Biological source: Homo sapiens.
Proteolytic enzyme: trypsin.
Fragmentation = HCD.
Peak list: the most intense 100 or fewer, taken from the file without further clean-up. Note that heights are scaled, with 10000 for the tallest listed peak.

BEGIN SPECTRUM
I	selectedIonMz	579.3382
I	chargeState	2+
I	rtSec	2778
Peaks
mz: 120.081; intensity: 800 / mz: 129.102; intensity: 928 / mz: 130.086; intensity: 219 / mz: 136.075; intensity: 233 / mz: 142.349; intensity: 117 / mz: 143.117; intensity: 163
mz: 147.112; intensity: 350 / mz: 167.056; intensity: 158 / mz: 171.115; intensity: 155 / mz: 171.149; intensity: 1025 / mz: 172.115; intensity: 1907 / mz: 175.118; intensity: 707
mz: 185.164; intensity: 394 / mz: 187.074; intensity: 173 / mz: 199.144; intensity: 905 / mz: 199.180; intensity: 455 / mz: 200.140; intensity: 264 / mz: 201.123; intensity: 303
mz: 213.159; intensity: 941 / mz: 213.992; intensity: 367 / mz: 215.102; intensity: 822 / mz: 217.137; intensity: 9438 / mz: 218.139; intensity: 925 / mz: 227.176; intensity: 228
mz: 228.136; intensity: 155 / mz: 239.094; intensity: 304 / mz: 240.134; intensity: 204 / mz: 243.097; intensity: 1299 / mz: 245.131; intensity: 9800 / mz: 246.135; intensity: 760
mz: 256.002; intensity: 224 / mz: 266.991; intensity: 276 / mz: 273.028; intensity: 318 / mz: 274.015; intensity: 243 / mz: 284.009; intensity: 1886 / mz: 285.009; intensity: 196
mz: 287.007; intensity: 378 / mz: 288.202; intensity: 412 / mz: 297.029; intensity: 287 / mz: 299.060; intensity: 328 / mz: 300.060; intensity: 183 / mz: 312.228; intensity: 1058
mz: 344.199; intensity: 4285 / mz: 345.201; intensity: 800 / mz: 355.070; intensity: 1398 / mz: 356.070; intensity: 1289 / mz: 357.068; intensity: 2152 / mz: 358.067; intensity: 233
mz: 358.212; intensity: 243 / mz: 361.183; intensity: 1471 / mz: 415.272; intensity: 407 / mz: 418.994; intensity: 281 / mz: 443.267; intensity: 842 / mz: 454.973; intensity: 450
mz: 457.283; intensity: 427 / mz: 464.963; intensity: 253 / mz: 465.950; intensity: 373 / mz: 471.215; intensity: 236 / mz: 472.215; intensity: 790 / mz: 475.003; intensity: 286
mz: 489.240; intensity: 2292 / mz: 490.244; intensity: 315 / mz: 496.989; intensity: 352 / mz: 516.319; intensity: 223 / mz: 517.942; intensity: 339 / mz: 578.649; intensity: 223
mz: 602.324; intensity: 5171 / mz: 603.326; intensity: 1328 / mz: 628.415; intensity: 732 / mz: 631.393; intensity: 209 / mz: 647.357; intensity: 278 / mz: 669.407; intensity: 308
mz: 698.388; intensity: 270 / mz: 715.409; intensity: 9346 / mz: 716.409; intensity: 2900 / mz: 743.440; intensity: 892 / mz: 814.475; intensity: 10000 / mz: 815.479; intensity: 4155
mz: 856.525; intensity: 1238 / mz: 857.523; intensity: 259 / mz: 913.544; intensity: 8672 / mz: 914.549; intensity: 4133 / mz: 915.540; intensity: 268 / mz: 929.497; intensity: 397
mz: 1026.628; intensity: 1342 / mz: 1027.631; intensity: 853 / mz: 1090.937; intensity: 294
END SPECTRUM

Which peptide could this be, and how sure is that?
1. MLVVLLQAN[Deamidated]R - 0.99

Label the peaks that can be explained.
175.12  y1
361.18  y3
489.24  y4
602.32  y5
715.41  y6
358.21  y6^2
814.48  y7
913.54  y8
1026.63  y9
245.13  b2
344.20  b3
443.27  b4
472.22  y4-NH3
698.39  y6-NH3
217.14  a2
415.27  a4
171.15  internal VV-CO
185.16  internal LV-CO
199.14  internal VV
199.18  internal LL-CO
213.16  internal LV
227.18  internal LL
312.23  internal LVV
218.14  a2 isotope
246.14  b2 isotope
345.20  b3 isotope
490.24  y4 isotope
603.33  y5 isotope
716.41  y6 isotope
815.48  y7 isotope
914.55  y8 isotope
1027.63  y9 isotope

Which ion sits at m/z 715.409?
The ion observed at m/z 715.409 is y6. It represents the last 6 residues (LLQANR), charge 1+.

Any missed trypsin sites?
None.

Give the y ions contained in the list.
y1, y3, y4, y5, y6, y7, y8 and y9.